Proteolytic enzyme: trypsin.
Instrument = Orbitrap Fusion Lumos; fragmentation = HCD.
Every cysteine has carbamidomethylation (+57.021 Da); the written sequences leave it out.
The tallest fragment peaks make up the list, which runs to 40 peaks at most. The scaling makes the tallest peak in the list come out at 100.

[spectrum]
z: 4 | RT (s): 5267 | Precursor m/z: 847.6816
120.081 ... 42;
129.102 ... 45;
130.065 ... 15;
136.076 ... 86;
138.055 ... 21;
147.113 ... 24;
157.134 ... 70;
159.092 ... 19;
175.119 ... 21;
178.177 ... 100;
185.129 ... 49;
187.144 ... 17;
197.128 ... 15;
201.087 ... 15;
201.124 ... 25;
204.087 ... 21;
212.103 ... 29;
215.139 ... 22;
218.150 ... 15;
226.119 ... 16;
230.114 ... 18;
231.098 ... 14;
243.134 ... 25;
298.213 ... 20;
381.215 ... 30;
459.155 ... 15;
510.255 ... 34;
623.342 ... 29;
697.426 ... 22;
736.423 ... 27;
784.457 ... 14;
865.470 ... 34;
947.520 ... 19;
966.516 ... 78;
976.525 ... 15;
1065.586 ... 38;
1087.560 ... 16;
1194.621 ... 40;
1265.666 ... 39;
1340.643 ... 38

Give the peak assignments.
y1	147.113
y2	218.150
y3	381.215
y4	510.255
y5	623.342
y6	736.423
y7	865.470
y8	966.516
y9	1065.586
y10	1194.621
y11	1265.666
b2	185.129
b3	298.213
b8	784.457
b9	947.520
b12	1340.643
y1-H2O	129.102
y2-NH3	201.124
a2	157.134
internal LT-CO	187.144
internal LT-H2O	197.128
internal AE	201.087
internal PN	212.103
internal LT	215.139
internal TQ	230.114
internal TE	231.098
internal IE	243.134
Y immonium	136.076

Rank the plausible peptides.
AIIEGTKAYYDDPNGTALTQAEVTELIEYAK, almost certain, 99%

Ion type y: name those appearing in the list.
y1, y2, y3, y4, y5, y6, y7, y8, y9, y10 and y11.

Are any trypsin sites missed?
1 skipped, after K7.

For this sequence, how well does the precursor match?
Calculated m/z: 847.6765; error: +6.0 ppm.

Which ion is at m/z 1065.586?
Peak at m/z 1065.586, assigned y9: the last 9 residues (VTELIEYAK), charge 1+.